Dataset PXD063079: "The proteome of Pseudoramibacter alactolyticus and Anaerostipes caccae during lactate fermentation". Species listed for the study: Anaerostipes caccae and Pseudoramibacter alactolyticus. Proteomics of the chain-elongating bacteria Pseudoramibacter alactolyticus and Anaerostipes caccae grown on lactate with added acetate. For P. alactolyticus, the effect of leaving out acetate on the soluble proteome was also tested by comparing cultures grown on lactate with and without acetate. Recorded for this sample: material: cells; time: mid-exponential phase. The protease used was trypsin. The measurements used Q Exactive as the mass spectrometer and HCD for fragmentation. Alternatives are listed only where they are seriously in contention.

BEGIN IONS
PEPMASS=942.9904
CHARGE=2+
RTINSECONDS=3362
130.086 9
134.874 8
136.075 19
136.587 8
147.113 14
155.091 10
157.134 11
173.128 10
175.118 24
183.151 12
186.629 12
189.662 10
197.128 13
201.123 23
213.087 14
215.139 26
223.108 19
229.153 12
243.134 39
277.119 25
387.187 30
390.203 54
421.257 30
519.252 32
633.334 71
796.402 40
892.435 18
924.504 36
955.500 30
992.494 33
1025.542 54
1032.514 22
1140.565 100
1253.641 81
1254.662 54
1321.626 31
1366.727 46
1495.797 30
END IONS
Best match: ELFELIDTKYPDVFR
Match confidence: confident, 99%
Theoretical neutral mass: 1883.9669 Da | Backbone bonds with an ion: 11 of 14 | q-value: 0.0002 | Observed mass: 1883.966 Da | Residues whose order the peaks leave open: E1-L2, P11-D12, V13-F14
Matched peaks:
- y1, 175.118
- y3, 421.257
- y5, 633.334
- y6, 796.402
- y7, 924.504
- y8, 1025.542
- y9, 1140.565
- y10, 1253.641
- y11, 1366.727
- y12, 1495.797
- b2, 243.134
- b3, 390.203
- b4, 519.252
- a2, 215.139
- internal-PD, 213.087
- internal-FE, 277.119
- Y immonium, 136.075